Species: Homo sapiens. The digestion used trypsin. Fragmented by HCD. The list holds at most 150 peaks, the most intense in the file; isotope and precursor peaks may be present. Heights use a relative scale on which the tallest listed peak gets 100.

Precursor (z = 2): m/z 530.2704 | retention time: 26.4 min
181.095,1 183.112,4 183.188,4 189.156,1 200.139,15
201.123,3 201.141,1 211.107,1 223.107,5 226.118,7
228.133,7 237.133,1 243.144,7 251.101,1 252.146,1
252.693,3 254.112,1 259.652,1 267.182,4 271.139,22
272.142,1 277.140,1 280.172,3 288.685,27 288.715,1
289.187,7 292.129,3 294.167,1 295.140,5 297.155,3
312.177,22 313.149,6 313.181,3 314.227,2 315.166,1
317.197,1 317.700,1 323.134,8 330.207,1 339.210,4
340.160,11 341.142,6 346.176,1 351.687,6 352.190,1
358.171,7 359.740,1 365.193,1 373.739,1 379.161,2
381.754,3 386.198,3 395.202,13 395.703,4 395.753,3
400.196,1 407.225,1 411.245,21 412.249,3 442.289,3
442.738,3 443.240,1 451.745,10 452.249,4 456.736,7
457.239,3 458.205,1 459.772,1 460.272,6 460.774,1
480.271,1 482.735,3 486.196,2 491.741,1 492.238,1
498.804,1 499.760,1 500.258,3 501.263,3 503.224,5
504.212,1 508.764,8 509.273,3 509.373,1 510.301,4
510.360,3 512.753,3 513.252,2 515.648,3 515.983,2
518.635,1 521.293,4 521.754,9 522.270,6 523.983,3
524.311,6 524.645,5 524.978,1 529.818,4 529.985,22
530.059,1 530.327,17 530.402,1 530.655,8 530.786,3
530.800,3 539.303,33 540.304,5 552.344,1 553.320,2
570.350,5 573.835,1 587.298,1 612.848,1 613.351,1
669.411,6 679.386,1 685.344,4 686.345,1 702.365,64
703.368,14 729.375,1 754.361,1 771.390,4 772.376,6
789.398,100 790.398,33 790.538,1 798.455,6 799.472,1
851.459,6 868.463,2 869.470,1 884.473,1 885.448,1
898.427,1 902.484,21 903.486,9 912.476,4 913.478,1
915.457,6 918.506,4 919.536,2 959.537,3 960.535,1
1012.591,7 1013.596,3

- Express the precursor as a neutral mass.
  Neutral mass = 2 × (m/z − 1.00728) = 1058.526 Da.

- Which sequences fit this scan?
  [+43.0058]-NLSYQVHR
Assignment confidence: 99%

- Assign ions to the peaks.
  312.177: y_2; 411.245: y_3; 539.303: y_4; 702.365: y_5; 351.687: y_5(2+); 789.398: y_6; 395.202: y_6(2+); 902.484: y_7; 451.745: y_7(2+); 271.139: b_2; 358.171: b_3; 294.167: y_2-18; 521.293: y_4-18; 685.344: y_5-17; 771.390: y_6-18; 772.376: y_6-17; 386.198: y_6-18(2+); 884.473: y_7-18; 885.448: y_7-17; 442.738: y_7-18(2+); 254.112: b_2-17; 340.160: b_3-18; 341.142: b_3-17; 503.224: b_4-18; 504.212: b_4-17; 243.144: a_2; 521.754: prec-17(2+); 183.112: int LS-18; 200.139: int QV-28; 201.123: int LS; 223.107: int SY-28; 228.133: int QV; 237.133: int VH; 251.101: int SY; 292.129: int YQ; 365.193: int QVH; 379.161: int SYQ; 201.141: int QV-28 isotope; 272.142: b_2 isotope; 313.181: y_2 isotope; 352.190: y_5(2+) isotope; 395.703: y_6(2+) isotope; 412.249: y_3 isotope; 443.240: y_7-18(2+) isotope; 452.249: y_7(2+) isotope; 540.304: y_4 isotope; 686.345: y_5-17 isotope; 703.368: y_5 isotope; 790.398: y_6 isotope; 903.486: y_7 isotope

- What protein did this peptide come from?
  Catenin delta-1 (CTNND1, O60716), residues 585 to 592.